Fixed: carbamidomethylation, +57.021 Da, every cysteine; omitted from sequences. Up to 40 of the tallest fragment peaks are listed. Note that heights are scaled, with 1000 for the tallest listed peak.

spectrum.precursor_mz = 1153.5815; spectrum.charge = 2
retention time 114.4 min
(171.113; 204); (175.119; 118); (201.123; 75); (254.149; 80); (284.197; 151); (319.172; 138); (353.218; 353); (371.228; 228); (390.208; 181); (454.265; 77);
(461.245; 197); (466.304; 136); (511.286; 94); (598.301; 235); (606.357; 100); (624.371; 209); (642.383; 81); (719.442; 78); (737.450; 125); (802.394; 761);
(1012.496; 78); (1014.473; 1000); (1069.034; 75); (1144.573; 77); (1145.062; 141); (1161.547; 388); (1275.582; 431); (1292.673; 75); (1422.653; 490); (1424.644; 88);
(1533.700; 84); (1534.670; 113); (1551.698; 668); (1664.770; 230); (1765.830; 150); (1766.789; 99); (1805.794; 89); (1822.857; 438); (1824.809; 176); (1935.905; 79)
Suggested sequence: AVLSLGTIEFNFPDGFHANTR
Probability: 0.99
Calculated mass: 2305.1491 Da
Precursor mass error: -0.3 ppm
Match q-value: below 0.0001
Protein: Member of the processed secretome (BATR1942_16815, A0ABM5M2I9)
Location: 58-78
Organism: Bacillus atrophaeus
What each peak is: b2 171.113 | y1 175.119 | internal LS 201.123 | b3 284.197 | b4-H2O 353.218 | b4 371.228 | y3 390.208 | y4 461.245 | b5-H2O 466.304 | y5 598.301 | b7-H2O 624.371 | b7 642.383 | b8-H2O 737.450 | y7 802.394 | y9 1014.473 | precursor-H2O 2+ 1144.573 | precursor-NH3 2+ 1145.062 | y10 1161.547 | y11 1275.582 | b12 1292.673 | y12 1422.653 | y13-H2O 1533.700 | y13-NH3 1534.670 | y13 1551.698 | y14 1664.770 | y15 1765.830 | y16 1822.857

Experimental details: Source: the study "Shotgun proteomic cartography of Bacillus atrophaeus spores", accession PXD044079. Taxon: Bacillus atrophaeus ATCC 9372. Sample details: strain: ATCC 9372; material: spores; extract: SDS-PAGE single band, trypsin digest. Digestion enzyme: trypsin. The spectra were recorded on Q Exactive HF.